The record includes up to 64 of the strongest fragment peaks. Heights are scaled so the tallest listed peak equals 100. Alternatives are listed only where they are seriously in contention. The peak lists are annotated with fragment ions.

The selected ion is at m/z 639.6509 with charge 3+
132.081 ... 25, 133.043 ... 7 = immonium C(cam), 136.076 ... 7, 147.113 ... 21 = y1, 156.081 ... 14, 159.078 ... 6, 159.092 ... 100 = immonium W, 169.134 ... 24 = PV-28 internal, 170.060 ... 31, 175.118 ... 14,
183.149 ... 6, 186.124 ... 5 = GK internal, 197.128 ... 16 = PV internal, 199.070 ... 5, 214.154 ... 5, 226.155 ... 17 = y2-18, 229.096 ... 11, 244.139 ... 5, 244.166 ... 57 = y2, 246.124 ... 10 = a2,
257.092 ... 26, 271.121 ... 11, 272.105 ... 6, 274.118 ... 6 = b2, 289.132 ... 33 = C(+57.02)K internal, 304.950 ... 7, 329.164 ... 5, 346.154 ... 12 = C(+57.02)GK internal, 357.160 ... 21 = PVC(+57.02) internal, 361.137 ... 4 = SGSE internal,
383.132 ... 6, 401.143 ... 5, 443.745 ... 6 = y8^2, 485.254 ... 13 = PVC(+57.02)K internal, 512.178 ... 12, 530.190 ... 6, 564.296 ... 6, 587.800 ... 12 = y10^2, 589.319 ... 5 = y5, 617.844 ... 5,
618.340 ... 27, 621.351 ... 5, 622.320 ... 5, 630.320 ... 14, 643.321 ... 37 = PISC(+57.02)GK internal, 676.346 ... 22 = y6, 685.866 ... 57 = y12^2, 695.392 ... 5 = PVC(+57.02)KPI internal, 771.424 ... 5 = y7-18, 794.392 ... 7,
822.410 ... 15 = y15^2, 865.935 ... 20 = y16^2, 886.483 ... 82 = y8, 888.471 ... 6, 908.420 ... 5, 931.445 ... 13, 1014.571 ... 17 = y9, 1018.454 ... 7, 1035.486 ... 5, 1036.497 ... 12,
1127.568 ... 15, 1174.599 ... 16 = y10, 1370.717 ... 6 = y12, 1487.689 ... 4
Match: WSGSEPVC(+57.02)KPISC(+57.02)GKPK 0.99
Precursor error: +1.3 ppm
Backbone bonds with an ion: 10 of 16
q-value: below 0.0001
Neutral mass: 1915.931 Da
Order not shown by the fragments: G3-E5, P6-V7, P10-I11, C13-K15

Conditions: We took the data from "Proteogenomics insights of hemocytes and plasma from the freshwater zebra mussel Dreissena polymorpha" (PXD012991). Species of origin: Dreissena polymorpha. Digested with trypsin. What were the spectra measured on? Q Exactive.